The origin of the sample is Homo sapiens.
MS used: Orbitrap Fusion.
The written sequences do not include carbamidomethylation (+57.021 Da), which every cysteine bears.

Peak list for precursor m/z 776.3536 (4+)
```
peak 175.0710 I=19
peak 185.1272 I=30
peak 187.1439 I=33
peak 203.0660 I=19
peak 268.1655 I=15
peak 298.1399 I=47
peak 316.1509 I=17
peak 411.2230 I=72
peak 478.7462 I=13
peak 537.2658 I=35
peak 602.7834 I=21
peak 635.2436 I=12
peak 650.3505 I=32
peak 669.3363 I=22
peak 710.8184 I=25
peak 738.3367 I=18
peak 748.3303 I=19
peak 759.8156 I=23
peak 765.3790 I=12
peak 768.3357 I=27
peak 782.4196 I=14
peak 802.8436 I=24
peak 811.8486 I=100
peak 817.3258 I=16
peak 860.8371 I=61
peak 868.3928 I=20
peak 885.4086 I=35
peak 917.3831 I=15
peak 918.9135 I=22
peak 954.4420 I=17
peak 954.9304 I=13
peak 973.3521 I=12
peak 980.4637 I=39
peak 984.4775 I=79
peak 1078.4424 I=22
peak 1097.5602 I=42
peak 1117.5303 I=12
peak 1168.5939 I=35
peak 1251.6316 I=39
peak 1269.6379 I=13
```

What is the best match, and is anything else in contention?
DSLLDGHFVLATLSDTDSHSQDLGS(ph)PER(+10)
Posterior probability: 99%
Next best: none

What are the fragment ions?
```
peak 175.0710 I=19 a2+
peak 185.1272 I=30 y1+
peak 187.1439 I=33 n/a
peak 203.0660 I=19 b2+
peak 268.1655 I=15 n/a
peak 298.1399 I=47 b3-H2O+
peak 316.1509 I=17 b3+
peak 411.2230 I=72 y3+
peak 478.7462 I=13 n/a
peak 537.2658 I=35 y5-H3PO4+
peak 602.7834 I=21 y11-H3PO4++
peak 635.2436 I=12 y5+
peak 650.3505 I=32 y6-H3PO4+
peak 669.3363 I=22 n/a
peak 710.8184 I=25 y13-H3PO4++
peak 738.3367 I=18 b7+
peak 748.3303 I=19 y6+
peak 759.8156 I=23 y13++
peak 765.3790 I=12 y7-H3PO4+
peak 768.3357 I=27 y14-H3PO4++
peak 782.4196 I=14 n/a
peak 802.8436 I=24 n/a
peak 811.8486 I=100 y15-H3PO4++
peak 817.3258 I=16 y14++
peak 860.8371 I=61 y15++
peak 868.3928 I=20 y16-H3PO4++
peak 885.4086 I=35 b8+
peak 917.3831 I=15 y16++
peak 918.9135 I=22 y17-H3PO4++
peak 954.4420 I=17 y18-H3PO4++
peak 954.9304 I=13 y18-H3PO4++ iso1
peak 973.3521 I=12 n/a
peak 980.4637 I=39 y9-H3PO4+
peak 984.4775 I=79 b9+
peak 1078.4424 I=22 y9+
peak 1097.5602 I=42 b10+
peak 1117.5303 I=12 y10-H3PO4+
peak 1168.5939 I=35 b11+
peak 1251.6316 I=39 b12-H2O+
peak 1269.6379 I=13 b12+
```

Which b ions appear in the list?
b2, b3, b7, b8, b9, b10, b11 and b12.

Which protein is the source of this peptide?
Cell cycle checkpoint control protein RAD9A (RAD9A, Q99638), residues 253 to 280.